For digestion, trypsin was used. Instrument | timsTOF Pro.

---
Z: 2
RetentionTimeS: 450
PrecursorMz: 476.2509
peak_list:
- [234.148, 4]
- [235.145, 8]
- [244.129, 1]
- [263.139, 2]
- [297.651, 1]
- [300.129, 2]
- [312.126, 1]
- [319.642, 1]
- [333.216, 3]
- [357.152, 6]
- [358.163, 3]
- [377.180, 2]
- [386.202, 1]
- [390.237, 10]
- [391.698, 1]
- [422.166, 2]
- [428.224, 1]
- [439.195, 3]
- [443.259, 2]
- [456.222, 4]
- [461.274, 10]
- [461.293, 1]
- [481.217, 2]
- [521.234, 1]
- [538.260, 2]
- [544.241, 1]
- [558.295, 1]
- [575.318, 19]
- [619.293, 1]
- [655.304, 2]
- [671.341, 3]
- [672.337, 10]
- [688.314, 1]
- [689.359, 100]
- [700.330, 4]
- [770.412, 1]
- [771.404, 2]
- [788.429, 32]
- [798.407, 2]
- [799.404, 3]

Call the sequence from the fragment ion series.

In neutral form, the 2+ precursor at m/z 476.2509 has a mass of 950.487 Da.

y series, read from the C-terminus, beginning at water plus a proton (19.018):
y2 234.148: +215.130 = a gap consistent with K + S
y3 333.216: +99.068 = V
y4 390.237: +57.021 = G
y5 461.274: +71.037 = A
y6 575.318: +114.044 = N
y7 689.359: +114.041 = N
y8 788.429: +99.070 = V
What is left from the last y ion to MH+: 163.07 = Y

Reading from the N-terminal end, the b series starts at a proton (1.007):
b2 263.139: +262.132 = a gap consistent with V + Y
b3 377.180: +114.041 = N
b(n) 619.293: +242.113 = a gap consistent with E + L/I, or N + Q
From the last b ion to the whole peptide (MH+ - H2O): 314.19 = a gap consistent with K + W

From these steps alone: YVNNAGV{215.130}.

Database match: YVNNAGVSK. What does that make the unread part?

215.130 = SK (calculated 215.127)
The whole peptide comes to 950.482 Da, against 950.487 measured.

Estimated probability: 99%
Peak assignments: y2 234.148 | a2 235.145 | internal GVS 244.129 | b2 263.139 | y3 333.216 | internal NNAG 357.152 | b3 377.180 | y8-NH3^2 386.202 | y4 390.237 | y5-H2O 443.259 | y5 461.274 | y6-NH3 558.295 | y6 575.318 | b6 619.293 | y7-H2O 671.341 | y7-NH3 672.337 | y7 689.359 | y8-H2O 770.412 | y8-NH3 771.404 | y8 788.429